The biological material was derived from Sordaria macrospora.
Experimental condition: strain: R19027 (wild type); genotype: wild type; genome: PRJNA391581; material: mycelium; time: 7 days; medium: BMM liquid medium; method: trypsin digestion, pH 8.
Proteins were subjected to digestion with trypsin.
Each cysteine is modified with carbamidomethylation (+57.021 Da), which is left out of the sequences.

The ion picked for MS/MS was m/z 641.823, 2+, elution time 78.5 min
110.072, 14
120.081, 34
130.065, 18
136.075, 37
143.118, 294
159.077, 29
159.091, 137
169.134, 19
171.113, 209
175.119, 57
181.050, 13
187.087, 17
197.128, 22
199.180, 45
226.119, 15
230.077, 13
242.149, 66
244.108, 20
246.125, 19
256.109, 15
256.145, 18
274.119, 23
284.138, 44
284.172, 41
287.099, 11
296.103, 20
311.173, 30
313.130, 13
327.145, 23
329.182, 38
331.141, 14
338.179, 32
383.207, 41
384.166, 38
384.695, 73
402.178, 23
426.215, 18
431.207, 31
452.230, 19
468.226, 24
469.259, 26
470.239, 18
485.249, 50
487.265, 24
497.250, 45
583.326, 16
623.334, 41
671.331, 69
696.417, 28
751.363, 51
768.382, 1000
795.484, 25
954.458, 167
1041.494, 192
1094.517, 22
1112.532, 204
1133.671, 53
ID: GIASWPWFYR
Estimated probability: 99%
Other contenders: -
Calculated mass: 1281.6295 Da
Explained intensity: 81%
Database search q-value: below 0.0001
Protein: 5'-3' exoribonuclease 1 (SMACR_06532, A0A8S8ZW71)
Species: Sordaria macrospora
Order not shown by the fragments: G1-I2
Fragment assignments: 120.081: immonium F | 136.075: immonium Y | 143.118: a2 | 159.077: int(AS) | 159.091: immonium W | 171.113: b2 | 175.119: y1 | 242.149: b3 | 246.125: int(SW-CO) | 256.109: int(SW-H2O) | 256.145: int(WP-CO) | 274.119: int(SW) | 284.138: int(WP) | 311.173: b4-H2O | 329.182: b4 | 338.179: y2 | 384.695: y5(2+) | 431.207: int(PWF) | 468.226: y3-NH3 | 485.249: y3 | 497.250: b5-H2O | 671.331: y4 | 751.363: y5-NH3 | 768.382: y5 | 954.458: y6 | 1041.494: y7 | 1094.517: y8-H2O | 1112.532: y8